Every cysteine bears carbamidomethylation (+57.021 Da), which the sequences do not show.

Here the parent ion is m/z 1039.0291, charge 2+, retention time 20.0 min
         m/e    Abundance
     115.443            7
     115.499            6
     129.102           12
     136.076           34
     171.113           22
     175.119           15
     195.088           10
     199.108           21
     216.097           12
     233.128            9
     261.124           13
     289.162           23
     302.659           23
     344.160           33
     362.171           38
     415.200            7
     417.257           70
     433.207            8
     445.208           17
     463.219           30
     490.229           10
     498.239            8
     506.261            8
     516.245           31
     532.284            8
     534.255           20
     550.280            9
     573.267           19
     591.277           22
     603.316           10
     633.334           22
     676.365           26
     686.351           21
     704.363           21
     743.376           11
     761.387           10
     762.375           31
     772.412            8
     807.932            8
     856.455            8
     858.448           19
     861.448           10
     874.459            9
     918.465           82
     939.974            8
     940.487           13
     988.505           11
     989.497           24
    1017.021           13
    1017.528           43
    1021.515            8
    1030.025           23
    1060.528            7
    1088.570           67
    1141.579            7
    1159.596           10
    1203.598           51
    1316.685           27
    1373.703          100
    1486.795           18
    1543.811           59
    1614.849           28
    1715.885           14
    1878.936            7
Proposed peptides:
- TPYTAGLGLDAVGVETDKGGR, probability 0.99
Mods: none
Chemical formula: C89H145N25O32
Error: -2.5 ppm
Source protein: Dihydrolipoyl dehydrogenase (LOC100823154, I1HF32)
Annotated peaks:
Imm-Y: 136.076
a2: 171.113
y1: 175.119
b2: 199.108
int. PY-28: 233.128
int. PY: 261.124
y3: 289.162
b3-18: 344.160
b3: 362.171
y4: 417.257
int. PYTA: 433.207
b4-18: 445.208
b4: 463.219
int. PYTAG: 490.229
a5: 506.261
b5-18: 516.245
y5: 532.284
b5: 534.255
b6-18: 573.267
b6: 591.277
int. PYTAGL: 603.316
y6: 633.334
a7: 676.365
b7-18: 686.351
b7: 704.363
b8-18: 743.376
b8: 761.387
y7: 762.375
y16^2: 772.412
y17^2: 807.932
b9-18: 856.455
y18^2: 858.448
y8: 861.448
b9: 874.459
y9: 918.465
y19^2: 939.974
y20^2: 988.505
b10: 989.497
y10: 1017.528
prec-18^2: 1030.025
b11: 1060.528
y11: 1088.570
b12-18: 1141.579
b12: 1159.596
y12: 1203.598
y13: 1316.685
y14: 1373.703
y15: 1486.795
y16: 1543.811
y17: 1614.849
y18: 1715.885
y19: 1878.936

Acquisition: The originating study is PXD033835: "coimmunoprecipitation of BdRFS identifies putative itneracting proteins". This sample is of Brachypodium distachyon origin. Recorded for this sample: material: leaf; health: healthy; extract: co-immunoprecipitation eluate, in-gel trypsin digest. Digested with trypsin. The instrument was Q Exactive HF, and the fragmentation method was HCD.